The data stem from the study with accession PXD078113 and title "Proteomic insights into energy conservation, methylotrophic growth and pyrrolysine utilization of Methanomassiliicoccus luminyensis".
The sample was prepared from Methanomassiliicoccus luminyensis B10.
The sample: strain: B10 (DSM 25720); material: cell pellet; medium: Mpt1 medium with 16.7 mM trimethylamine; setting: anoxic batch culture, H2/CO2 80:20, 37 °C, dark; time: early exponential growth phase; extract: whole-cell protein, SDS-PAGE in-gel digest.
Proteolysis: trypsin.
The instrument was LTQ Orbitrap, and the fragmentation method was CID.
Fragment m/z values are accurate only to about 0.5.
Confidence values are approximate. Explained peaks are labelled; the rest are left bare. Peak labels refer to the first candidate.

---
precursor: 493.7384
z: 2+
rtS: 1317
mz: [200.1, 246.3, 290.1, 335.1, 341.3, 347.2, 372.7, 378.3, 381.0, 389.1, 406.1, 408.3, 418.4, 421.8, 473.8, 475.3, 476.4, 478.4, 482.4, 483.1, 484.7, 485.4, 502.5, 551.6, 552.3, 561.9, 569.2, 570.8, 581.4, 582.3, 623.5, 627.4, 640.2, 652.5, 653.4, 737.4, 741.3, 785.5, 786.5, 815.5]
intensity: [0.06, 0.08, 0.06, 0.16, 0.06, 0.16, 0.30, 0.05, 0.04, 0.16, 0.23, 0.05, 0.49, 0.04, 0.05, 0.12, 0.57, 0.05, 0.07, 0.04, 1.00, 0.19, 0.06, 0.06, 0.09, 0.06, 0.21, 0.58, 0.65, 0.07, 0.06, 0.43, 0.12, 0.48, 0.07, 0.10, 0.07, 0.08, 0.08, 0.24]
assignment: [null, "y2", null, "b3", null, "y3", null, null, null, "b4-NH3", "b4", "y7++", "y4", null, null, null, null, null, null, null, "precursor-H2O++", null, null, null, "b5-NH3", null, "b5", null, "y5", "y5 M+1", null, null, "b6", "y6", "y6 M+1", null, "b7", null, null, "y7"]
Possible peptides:
  GNYAYATAR (secure, 99%)
Monoisotopic mass: 985.4617 Da
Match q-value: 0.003